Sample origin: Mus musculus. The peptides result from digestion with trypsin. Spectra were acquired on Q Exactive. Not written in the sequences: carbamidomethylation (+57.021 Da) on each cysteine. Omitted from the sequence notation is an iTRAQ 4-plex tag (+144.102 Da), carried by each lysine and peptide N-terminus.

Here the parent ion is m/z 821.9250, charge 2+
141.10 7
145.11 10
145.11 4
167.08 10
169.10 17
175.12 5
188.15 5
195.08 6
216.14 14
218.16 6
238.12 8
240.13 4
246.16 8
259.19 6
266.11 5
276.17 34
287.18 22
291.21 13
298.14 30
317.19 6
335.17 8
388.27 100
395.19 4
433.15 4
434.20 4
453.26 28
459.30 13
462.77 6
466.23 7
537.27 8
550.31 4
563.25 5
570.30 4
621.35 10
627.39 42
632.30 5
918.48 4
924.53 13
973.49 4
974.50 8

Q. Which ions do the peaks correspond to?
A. y_1 = 291.21; y_2 = 388.27; y_3 = 459.30; y_5 = 627.39; y_8 = 924.53; y_8^2 = 462.77; b_1 = 216.14; b_2 = 287.18; b_4-H3PO4 = 453.26; b_5-H3PO4 = 550.31; b_6-H3PO4 = 621.35; b_9-H3PO4 = 918.48; a_1 = 188.15; a_2 = 259.19; int. AP-CO = 141.10; int. AP = 169.10; int. APA = 240.13; int. PAE = 298.14; int. PAEP = 395.19; int. APS[Phospho]P = 433.15; int. PAPAE = 466.23; int. PAEPAA = 537.27; intact tag = 145.11

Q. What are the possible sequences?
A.
#1 AAPS[Phospho]PAPAEPAAPK, probability 0.99

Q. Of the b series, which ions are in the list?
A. b1 and b2.

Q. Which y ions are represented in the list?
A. y1, y2, y3, y5 and y8.

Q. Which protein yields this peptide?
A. BAG family molecular chaperone regulator 3 (Bag3, Q9JLV1), residues 401 to 414.

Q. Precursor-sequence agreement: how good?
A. With a calculated m/z of 821.9258, the error comes to -1.0 ppm.